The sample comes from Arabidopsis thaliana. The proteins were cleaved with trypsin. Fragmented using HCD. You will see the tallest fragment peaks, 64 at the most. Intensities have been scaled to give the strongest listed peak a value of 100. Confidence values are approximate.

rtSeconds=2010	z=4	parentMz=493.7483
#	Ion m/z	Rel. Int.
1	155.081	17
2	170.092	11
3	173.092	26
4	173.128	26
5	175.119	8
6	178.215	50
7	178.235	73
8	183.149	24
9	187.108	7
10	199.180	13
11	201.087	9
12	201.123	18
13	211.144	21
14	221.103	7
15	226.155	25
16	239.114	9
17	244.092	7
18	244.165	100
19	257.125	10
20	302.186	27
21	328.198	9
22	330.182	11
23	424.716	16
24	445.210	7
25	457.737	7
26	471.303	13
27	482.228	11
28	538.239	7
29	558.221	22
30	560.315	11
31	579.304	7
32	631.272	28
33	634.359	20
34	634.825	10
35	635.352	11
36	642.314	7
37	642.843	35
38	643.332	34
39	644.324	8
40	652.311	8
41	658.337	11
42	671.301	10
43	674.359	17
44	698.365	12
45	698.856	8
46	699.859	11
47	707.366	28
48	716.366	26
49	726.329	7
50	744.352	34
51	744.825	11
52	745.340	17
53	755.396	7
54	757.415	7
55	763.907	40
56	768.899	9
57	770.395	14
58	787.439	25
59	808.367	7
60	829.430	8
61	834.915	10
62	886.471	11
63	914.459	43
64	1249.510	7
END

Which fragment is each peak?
{"a2": 173.092, "b2": 201.087, "y2-H2O": 226.155, "y2": 244.165, "y4": 471.303, "b8-H2O^2": 482.228, "int. EHRD": 538.239, "y10^2": 642.843, "y11-H2O^2": 698.365, "y11-NH3^2": 698.856, "y11^2": 707.366, "y12-NH3^2": 755.396, "y12^2": 763.907, "y13^2": 829.430}

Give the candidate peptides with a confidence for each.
{"AENMLEHRDEIYARPK": 0.99}

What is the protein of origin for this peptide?
DEAD-box ATP-dependent RNA helicase 28 (RH28, Q9ZRZ8), residues 582 to 597; the same sequence is also encoded elsewhere (other genes: 4).

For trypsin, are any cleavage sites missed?
1: after R8.

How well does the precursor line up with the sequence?
Since the calculated m/z is 493.7481, the error works out to +0.4 ppm.